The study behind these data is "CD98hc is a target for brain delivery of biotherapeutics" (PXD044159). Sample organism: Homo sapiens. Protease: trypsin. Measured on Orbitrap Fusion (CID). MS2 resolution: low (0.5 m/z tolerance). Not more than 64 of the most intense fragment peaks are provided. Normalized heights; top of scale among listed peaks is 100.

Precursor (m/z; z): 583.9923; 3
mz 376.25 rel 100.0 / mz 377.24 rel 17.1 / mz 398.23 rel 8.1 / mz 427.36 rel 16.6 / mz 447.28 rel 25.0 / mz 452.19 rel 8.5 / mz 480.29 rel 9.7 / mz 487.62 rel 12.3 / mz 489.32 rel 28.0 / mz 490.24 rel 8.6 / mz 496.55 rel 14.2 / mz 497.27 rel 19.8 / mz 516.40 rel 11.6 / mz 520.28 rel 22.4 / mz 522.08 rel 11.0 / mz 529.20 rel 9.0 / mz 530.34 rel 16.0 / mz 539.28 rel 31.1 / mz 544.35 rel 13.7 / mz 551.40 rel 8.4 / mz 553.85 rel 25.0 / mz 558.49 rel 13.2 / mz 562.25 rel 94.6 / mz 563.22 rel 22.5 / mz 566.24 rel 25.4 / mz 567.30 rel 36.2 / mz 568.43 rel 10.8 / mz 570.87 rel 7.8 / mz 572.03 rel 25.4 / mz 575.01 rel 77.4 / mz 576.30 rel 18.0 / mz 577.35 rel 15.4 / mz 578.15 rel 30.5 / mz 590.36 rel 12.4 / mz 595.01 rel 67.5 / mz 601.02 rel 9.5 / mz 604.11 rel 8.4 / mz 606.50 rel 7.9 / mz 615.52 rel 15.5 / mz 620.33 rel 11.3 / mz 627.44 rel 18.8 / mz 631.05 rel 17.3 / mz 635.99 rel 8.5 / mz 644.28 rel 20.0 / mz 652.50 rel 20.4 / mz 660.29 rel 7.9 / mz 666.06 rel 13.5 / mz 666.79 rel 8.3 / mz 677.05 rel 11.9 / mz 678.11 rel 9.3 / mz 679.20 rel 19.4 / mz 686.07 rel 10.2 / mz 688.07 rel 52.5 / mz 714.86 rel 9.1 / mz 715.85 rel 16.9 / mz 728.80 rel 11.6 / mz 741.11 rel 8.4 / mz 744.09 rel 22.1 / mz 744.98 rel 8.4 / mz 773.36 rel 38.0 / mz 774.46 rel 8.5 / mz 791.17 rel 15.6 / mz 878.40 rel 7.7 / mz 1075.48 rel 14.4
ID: AVVQVFEGTSGIDAK(tmt) 0.99
Calculated monoisotopic mass: 1748.9512 Da | Precursor mass error: +2.2 ppm | Bonds covered: 9 of 14 | Protein match: V-type proton ATPase subunit B, brain isoform (ATP6V1B2, P21281) | Order taken from the database: A1-V3, G8-G11
Marked peaks: 376.25 [y1]; 377.24 [y1 13C]; 398.23 [b4]; 447.28 [y2]; 480.29 [b5-17 or y8-18^2]; 489.32 [y8^2]; 497.27 [b5]; 553.85 [y9^2]; 562.25 [y3]; 563.22 [y3 13C]; 578.15 [p-18^3]; 595.01 [b12^2]; 627.44 [y10^2]; 644.28 [b6]; 652.50 [b13^2]; 677.05 [y11^2]; 688.07 [b14^2]; 741.11 [y12^2]; 773.36 [b7]; 774.46 [b7 13C]; 1075.48 [b11]